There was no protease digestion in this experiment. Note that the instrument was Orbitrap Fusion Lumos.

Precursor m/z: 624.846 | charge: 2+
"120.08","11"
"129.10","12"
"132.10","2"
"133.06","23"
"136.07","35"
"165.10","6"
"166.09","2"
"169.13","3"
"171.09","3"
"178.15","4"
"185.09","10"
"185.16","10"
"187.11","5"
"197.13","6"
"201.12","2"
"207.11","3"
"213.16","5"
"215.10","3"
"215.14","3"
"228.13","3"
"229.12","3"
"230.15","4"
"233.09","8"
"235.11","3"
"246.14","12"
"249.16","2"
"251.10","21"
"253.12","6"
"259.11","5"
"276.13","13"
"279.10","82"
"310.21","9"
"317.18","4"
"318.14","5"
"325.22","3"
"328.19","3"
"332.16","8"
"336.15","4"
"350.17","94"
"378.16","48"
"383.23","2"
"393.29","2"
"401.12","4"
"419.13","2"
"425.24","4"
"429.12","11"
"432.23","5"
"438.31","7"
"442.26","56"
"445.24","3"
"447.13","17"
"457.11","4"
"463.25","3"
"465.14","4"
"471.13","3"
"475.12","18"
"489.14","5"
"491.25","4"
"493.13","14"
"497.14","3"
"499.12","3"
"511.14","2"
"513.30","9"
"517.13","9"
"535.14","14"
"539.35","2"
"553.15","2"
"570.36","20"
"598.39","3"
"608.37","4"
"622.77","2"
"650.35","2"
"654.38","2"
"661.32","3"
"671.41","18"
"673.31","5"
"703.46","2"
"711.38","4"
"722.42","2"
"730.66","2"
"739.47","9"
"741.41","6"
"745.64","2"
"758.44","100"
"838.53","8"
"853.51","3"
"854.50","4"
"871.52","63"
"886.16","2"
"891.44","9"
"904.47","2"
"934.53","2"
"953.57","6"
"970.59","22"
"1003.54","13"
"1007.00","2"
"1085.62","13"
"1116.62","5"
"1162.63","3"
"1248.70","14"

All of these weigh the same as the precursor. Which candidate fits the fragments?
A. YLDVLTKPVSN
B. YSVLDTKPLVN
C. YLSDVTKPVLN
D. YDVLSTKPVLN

YDVLSTKPVLN (D). Ion types: b and y; matched: 5 for A, 10 for B, 9 for C and 15 for D.

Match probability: 0.99
Fragment assignments: 133.06 = y1+ +N, 246.14 = y2+ +L, 442.26 = y4+ +PV, 570.36 = y5+ +K, 671.41 = y6+ +T, 758.44 = y7+ +S, 871.52 = y8+ +L, 970.59 = y9+ +V, 1085.62 = y10+ +D, 279.10 = b2+ +YD, 378.16 = b3+ +V, 491.25 = b4+ +L, 904.47 = b8+, 1003.54 = b9+ +V, 1116.62 = b10+ +L, 228.13 = y2-H2O+, 229.12 = y2-NH3+, 328.19 = y3-NH3+, 425.24 = y4-NH3+, 654.38 = y6-NH3+, 741.41 = y7-NH3+, 853.51 = y8-H2O+, 854.50 = y8-NH3+, 953.57 = y9-NH3+, 661.32 = b6-H2O+, 251.10 = a2+, 350.17 = a3+, 463.25 = a4+, 169.13 = int PV-CO, 185.16 = int VL-CO, 187.11 = int DV-CO, 197.13 = int PV, 201.12 = int LS, 213.16 = int VL, 215.10 = int DV, 230.15 = int TK, 310.21 = int PVL, 317.18 = int STK, 325.22 = int KPV, 438.31 = int KPVL, 136.07 = imm(Y)